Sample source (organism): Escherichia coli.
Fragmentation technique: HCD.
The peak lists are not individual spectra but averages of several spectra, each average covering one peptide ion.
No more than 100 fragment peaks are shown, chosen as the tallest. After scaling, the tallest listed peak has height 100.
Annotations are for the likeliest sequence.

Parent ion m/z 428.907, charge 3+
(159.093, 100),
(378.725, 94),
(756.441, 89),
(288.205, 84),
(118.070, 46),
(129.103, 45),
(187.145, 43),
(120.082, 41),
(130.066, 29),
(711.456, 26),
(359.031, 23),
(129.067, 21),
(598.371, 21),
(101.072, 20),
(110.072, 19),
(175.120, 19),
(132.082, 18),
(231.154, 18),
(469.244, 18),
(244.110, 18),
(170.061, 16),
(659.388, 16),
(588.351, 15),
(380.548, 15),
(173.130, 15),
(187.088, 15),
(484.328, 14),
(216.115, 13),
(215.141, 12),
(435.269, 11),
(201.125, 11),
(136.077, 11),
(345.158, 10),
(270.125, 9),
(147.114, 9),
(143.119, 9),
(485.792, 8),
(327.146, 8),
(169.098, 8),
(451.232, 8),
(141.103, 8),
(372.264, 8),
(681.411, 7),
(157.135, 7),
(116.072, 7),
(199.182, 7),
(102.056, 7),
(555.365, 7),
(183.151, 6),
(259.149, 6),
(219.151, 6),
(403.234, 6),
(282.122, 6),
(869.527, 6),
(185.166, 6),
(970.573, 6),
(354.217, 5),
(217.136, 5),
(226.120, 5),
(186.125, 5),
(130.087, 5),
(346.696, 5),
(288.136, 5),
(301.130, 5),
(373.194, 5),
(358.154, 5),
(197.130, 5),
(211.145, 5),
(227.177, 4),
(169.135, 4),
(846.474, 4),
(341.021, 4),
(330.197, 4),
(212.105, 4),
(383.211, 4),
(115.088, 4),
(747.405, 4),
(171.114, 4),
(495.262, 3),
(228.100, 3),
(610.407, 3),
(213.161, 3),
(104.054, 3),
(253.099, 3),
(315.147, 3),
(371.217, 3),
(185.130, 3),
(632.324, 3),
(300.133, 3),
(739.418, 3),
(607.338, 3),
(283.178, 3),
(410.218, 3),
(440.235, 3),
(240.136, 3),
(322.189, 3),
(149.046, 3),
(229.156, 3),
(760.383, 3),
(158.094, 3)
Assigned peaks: 175.120 y(1), 288.205 y(2), 403.234 y(3), 588.351 y(5), 659.388 y(6), 330.197 y(6)++, 756.441 y(7), 378.725 y(7)++, 869.527 y(8), 435.269 y(8)++, 970.573 y(9), 485.792 y(9)++, 607.338 y(11)++, 129.067 b(2), 315.147 b(3), 158.094 y(1)-NH3, 739.418 y(7)-NH3, 101.072 a(2), 226.120 internal-PAG, 327.146 internal-GWT-H2O, 345.158 internal-GWT, 354.217 internal-PAGK, 469.244 internal-PAGKD, 159.093 imm W
Sequence: AGWTLPAGKDIR 0.99
Explained intensity: 43% | From protein: Nickel-binding periplasmic protein (nikA, P33590) | Species: Escherichia coli | Stretches of unproven order: G8-K9